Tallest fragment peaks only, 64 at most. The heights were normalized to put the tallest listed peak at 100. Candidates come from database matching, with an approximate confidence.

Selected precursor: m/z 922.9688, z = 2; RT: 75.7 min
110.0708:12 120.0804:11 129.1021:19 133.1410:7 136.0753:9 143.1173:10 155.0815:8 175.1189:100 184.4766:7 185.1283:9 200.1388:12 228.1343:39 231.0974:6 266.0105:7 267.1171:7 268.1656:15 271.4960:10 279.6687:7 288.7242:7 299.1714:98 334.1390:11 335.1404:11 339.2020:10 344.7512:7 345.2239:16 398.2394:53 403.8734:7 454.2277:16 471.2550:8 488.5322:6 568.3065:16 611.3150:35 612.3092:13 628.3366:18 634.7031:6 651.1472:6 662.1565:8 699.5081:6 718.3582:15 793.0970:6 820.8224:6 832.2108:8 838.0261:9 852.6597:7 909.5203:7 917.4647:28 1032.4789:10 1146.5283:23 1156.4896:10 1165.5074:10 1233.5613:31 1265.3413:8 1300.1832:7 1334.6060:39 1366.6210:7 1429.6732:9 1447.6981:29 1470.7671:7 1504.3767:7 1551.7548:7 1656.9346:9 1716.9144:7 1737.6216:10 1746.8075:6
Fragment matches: 175.12 -> y1 +R; 345.22 -> y3 +AV; 917.46 -> y9; 1032.48 -> y10 +D; 1146.53 -> y12 +GG; 1233.56 -> y13 +S; 1334.61 -> y14 +T; 1447.70 -> y15 +L; 228.13 -> b2 +(carb)-AI; 299.17 -> b3 +A; 398.24 -> b4 +V; 1429.67 -> b15; 200.14 -> a2; 185.13 -> int. IA
Peptide: (carb)-AIAVLTSGGDAQGMNAAVR [0.99]
Formula: C75H129N25O27S; Error: +1.1 ppm; Matched intensity: 51%; Precursor neutral mass: 1843.923 Da; Order not shown by the fragments: A1-I2, A11-N15, A17-V18

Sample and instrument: The sample was obtained from Homo sapiens. Proteolytic enzyme: trypsin. Fragmentation type: HCD.